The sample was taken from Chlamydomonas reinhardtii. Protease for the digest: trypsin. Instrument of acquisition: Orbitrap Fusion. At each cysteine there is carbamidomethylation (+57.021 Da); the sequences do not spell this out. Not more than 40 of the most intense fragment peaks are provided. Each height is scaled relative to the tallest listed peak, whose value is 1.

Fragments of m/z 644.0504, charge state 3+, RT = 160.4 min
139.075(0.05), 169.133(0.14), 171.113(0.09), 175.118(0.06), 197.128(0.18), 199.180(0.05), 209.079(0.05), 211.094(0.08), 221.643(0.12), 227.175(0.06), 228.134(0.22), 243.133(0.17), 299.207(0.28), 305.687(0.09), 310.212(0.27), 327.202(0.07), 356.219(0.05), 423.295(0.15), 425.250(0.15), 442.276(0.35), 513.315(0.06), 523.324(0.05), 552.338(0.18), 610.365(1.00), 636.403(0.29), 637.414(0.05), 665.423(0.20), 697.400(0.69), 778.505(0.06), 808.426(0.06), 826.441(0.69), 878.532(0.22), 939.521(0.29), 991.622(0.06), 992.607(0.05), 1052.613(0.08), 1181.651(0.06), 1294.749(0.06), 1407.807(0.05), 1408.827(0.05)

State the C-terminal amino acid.
R, arginine.

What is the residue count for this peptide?
Length: 19 residues.

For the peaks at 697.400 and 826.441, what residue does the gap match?
Here the gap is 129.041, a match for glutamate (E) with its residue mass of 129.043.

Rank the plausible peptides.
IGGVPVLLELLESPAPGLR
Reliability: 99%

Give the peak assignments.
169.133: internal VP-CO
171.113: b2
175.118: y1
197.128: internal VP
199.180: internal LL-CO
221.643: y4++
227.175: internal LL
228.134: b3
243.133: internal LE
299.207: a4
305.687: y6++
310.212: internal PVL
327.202: b4
356.219: internal LLE
423.295: internal PVLL
425.250: y4-NH3
442.276: y4
513.315: y5
523.324: b6
552.338: internal PVLLE
610.365: y6
636.403: b7
665.423: internal PVLLEL
697.400: y7
808.426: y8-H2O
826.441: y8
878.532: b9
939.521: y9
991.622: b10
1052.613: y10
1181.651: y11
1294.749: y12
1407.807: y13